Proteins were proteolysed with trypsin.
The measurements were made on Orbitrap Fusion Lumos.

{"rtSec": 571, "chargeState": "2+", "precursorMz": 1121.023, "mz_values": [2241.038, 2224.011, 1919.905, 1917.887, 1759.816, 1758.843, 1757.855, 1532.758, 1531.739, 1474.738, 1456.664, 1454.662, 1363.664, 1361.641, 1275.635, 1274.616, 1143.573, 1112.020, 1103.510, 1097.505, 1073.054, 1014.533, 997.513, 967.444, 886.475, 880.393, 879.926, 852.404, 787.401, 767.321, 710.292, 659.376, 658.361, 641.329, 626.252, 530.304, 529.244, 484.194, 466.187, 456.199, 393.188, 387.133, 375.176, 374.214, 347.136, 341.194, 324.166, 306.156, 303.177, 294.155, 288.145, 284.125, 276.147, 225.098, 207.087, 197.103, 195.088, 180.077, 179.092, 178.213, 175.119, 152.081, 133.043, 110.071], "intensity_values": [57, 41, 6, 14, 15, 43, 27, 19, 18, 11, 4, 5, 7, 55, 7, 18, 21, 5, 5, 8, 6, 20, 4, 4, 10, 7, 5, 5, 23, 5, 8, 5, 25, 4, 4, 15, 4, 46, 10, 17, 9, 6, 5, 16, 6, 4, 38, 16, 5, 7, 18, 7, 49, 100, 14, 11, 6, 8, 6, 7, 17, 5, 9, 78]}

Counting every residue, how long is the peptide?
Length: 20 residues.

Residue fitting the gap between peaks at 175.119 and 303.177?
The step is 128.058; glutamine (Q) has residue mass 128.059 and matches it.

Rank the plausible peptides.
* HSVC[Carbamidomethyl]PEGLSMEQVEQGVAQR (0.99)

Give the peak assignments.
175.119 y1+; 303.177 y2+; 374.214 y3+; 530.304 y5+; 658.361 y6+; 787.401 y7+; 886.475 y8+; 1014.533 y9+; 1143.573 y10+; 1274.616 y11+; 1361.641 y12+; 1474.738 y13+; 1531.739 y14+; 1757.855 y16+; 1917.887 y17+; 225.098 b2+; 324.166 b3+; 484.194 b4+; 710.292 b6+; 767.321 b7+; 880.393 b8+; 967.444 b9+; 1454.662 b13+; 641.329 y6-NH3+; 997.513 y9-NH3+; 207.087 b2-H2O+; 306.156 b3-H2O+; 466.187 b4-H2O+; 197.103 a2+; 456.199 a4+; 852.404 a8+; 1112.020 parent-H2O++; 2241.038 parent+; 284.125 int PEG; 347.136 int SVC[Carbamidomethyl]; 387.133 int C[Carbamidomethyl]PE; 110.071 imm(H); 133.043 imm(C(cam))

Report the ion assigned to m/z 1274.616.
m/z 1274.616 is labelled y11+, which refers to the last 11 residues (MEQVEQGVAQR), charge 1+.

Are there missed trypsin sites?
No missed sites.